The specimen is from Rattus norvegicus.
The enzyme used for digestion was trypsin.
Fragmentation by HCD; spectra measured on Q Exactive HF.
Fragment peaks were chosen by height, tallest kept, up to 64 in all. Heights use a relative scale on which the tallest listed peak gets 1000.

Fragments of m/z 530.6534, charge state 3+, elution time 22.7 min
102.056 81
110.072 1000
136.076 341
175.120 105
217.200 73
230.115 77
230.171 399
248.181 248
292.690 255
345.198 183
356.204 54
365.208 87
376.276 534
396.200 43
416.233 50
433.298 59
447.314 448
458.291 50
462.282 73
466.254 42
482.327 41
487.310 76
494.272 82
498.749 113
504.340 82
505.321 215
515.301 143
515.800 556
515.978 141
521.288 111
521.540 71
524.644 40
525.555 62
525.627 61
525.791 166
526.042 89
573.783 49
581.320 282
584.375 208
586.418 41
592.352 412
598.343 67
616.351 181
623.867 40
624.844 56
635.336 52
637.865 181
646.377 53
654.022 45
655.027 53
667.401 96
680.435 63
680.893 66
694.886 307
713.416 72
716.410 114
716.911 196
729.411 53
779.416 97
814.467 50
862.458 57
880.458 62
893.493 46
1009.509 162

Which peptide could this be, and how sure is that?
{"[TMT6plex]-IRPTPEYQK[TMT6plex]": "98%"}

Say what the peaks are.
imm(E) at 102.056; imm(Y) at 136.076; whole tag at 230.171; y1+ at 376.276; b6++ at 462.282; b2-NH3+ at 482.327; y2-NH3+ at 487.310; y2+ at 504.340; p-H2O+++ at 524.644; y3+ at 667.401; b4-NH3+ at 680.435; y4-NH3+ at 779.416; y5+ at 893.493
Probable co-eluting peptide: [TMT6plex]-DAVTYTEHAK[TMT6plex]/3 at m/z 531.63, with b2+ at 416.233; y2+ at 447.314; b3+ at 515.301; y3+ at 584.375; b4+ at 616.351; y4+ at 713.416; y5+ at 814.467; b7+ at 1009.509